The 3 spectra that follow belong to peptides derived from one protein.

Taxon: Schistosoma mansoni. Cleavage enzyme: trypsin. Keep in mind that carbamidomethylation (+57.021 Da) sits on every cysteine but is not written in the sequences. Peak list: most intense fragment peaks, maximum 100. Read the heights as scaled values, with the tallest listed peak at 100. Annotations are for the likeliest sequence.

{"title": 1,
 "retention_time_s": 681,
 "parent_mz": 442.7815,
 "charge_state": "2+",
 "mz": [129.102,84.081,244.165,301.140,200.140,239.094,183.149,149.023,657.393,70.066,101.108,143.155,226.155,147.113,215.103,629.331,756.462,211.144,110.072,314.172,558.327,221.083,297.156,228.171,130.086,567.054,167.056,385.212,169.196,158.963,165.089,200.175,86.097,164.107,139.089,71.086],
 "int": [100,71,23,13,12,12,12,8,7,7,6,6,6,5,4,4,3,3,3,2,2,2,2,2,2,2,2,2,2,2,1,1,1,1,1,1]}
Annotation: 147.113 = y1; 244.165 = y2; 558.327 = y5; 657.393 = y6; 756.462 = y7; 228.171 = b2; 129.102 = y1-H2O; 130.086 = y1-NH3; 226.155 = y2-H2O; 211.144 = b2-NH3; 101.108 = a1; 200.175 = a2; 70.066 = imm. P; 84.081 = imm. K-NH3
Peptide: KVVDAKPK
Conf.: confident, 99%

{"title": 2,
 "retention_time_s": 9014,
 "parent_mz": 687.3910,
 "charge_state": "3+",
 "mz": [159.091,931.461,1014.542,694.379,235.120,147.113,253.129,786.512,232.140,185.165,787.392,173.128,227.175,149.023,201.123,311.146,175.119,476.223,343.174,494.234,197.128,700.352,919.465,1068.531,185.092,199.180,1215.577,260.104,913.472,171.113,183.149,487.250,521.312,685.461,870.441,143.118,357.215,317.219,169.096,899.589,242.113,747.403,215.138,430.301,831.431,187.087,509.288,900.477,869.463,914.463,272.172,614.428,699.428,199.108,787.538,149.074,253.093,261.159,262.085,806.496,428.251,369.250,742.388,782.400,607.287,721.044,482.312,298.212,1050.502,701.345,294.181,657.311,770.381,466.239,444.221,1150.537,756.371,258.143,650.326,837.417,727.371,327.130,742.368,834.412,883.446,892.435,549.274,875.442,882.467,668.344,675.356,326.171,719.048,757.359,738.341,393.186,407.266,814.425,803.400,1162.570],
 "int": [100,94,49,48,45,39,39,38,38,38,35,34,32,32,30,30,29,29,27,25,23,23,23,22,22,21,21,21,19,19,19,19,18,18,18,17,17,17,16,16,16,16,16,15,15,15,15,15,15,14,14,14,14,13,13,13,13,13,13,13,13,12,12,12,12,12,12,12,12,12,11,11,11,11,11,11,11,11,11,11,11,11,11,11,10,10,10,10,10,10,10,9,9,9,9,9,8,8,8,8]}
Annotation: 147.113 = y1; 317.219 = y3; 430.301 = y4; 614.428 = y6; 685.461 = y7; 786.512 = y8; 899.589 = y9; 199.108 = b2; 494.234 = b5; 900.477 = b9; 1014.542 = b10; 476.223 = b5-H2O; 882.467 = b9-H2O; 171.113 = a2; 466.239 = a5
Peptide: TPASHPPVINM[Oxidation]ITAAILAVK
Conf.: confident, 99%

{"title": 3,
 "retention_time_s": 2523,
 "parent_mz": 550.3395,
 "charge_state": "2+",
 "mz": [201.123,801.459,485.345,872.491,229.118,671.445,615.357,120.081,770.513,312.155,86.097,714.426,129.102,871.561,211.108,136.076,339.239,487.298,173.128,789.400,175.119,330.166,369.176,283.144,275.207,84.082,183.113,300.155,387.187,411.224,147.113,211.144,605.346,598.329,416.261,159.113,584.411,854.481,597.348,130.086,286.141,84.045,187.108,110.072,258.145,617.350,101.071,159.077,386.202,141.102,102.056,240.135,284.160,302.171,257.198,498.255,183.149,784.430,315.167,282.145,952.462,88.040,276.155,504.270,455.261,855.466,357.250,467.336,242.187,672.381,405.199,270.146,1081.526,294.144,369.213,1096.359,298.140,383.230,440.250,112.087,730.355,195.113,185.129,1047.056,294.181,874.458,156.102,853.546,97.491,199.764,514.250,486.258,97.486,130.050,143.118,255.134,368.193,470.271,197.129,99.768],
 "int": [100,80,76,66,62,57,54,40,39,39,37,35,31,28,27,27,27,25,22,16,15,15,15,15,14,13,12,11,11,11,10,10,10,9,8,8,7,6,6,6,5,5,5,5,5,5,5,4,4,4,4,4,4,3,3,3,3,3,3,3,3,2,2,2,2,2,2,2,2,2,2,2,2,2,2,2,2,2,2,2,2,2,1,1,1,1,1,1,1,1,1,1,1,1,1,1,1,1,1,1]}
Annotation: 147.113 = y1; 275.207 = y2; 485.345 = y4; 584.411 = y5; 671.445 = y6; 770.513 = y7; 871.561 = y8; 130.050 = b1; 229.118 = b2; 330.166 = b3; 129.102 = y1-H2O; 130.086 = y1-NH3; 257.198 = y2-H2O; 467.336 = y4-H2O; 853.546 = y8-H2O; 211.108 = b2-H2O; 312.155 = b3-H2O; 411.224 = b4-H2O; 498.255 = b5-H2O; 102.056 = a1; 201.123 = a2; 302.171 = a3; 159.113 = internal VS-CO; 183.149 = internal PL-CO; 187.108 = internal VS; 197.129 = internal VP; 211.144 = internal PL; 242.187 = internal LK; 284.160 = internal SVP; 339.239 = internal PLK; 383.230 = internal VSVP; 84.082 = imm. K-NH3; 86.097 = imm. L/I
Peptide: [Acetyl]-SVTVSVPLKK
Conf.: confident, 99%
Apparently also in the isolation window: DLASVQALQR, charge 2, m/z 550.81; its peaks: 175.119 = y1; 300.155 = b3; 387.187 = b4; 416.261 = y3; 486.258 = b5; 487.298 = y4; 615.357 = y5; 714.426 = y6; 801.459 = y7; 872.491 = y8

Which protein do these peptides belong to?
Linker histone H1 (G4LZC4).

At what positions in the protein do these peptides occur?
SVTVSVPLKK (2-11), TPASHPPVINMITAAILAVK (19-38), KVVDAKPK (100-107).

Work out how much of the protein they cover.
The sequence coverage is 38 of 169 residues, equal to 22%.